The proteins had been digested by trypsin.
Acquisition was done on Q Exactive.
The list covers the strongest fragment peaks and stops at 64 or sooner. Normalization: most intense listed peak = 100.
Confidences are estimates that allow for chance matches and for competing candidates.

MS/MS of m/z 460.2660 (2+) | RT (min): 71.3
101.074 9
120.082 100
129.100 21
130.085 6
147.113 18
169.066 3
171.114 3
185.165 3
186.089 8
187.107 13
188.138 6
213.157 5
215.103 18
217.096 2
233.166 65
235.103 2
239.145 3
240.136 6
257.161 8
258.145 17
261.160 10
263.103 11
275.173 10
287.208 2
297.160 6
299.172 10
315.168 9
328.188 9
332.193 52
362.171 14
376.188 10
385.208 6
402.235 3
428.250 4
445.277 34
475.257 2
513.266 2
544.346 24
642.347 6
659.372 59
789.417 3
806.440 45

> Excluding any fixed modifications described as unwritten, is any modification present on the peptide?
None to report.

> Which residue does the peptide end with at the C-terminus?
Lysine (K).

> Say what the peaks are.
147.113 (y1), 275.173 (y2), 332.193 (y3), 445.277 (y4), 544.346 (y5), 659.372 (y6), 806.440 (y7), 261.160 (b2), 376.188 (b3), 475.257 (b4), 130.085 (y1-NH3), 257.161 (y2-H2O), 258.145 (y2-NH3), 315.168 (y3-NH3), 428.250 (y4-NH3), 642.347 (y6-NH3), 789.417 (y7-NH3), 233.166 (a2), 171.114 (internal-LG), 186.089 (internal-GQ), 187.107 (internal-DV-CO), 215.103 (internal-DV), 263.103 (internal-FD), 299.172 (internal-LGQ), 328.188 (internal-DVL), 362.171 (internal-FDV), 385.208 (internal-DVLG), 120.082 (Imm-F)

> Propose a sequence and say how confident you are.
#1 IFDVLGQK 99%

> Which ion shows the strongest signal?
Ion Imm-F is the peak at m/z 120.082: the immonium ion of phenylalanine.

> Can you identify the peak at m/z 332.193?
For m/z 332.193, the assignment is y3: the last 3 residues (GQK), charge 1+.

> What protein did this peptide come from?
Probable linoleate 9S-lipoxygenase 3 (LOX1.3, Q43189), residues 44 to 51; number of other genes with the same peptide: 7.